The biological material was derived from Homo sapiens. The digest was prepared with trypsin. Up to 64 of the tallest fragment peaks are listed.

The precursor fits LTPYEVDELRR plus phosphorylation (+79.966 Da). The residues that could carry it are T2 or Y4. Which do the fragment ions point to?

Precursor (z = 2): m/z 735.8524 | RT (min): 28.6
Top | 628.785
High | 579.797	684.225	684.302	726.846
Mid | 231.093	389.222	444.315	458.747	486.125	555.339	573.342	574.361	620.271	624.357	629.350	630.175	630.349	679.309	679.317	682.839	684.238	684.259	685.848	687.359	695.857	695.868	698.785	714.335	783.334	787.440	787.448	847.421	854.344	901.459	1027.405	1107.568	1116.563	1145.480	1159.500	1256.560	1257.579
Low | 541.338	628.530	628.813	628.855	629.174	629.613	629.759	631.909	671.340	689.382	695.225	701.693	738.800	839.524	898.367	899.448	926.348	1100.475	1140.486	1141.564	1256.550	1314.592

Modification site Y4, peptide LTPY(ph)EVDELRR. A fit to y9^2 at 628.785, y8 at 1159.500 and y9 at 1256.560 is obtained with Y4 and not with T2.

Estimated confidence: 0.99
Explained peaks: 458.747: y7^2; 555.339: y4-H2O; 573.342: y4; 620.271: y9-NH3^2; 628.785: y9^2; 671.340: y5-NH3; 679.309: y10^2; 684.225: internal PY(ph)EVD; 684.259: b5; 726.846: prec-H2O^2; 783.334: b6; 787.440: y6; 898.367: b7; 899.448: y7-NH3; 1027.405: b8; 1140.486: b9; 1159.500: y8; 1256.560: y9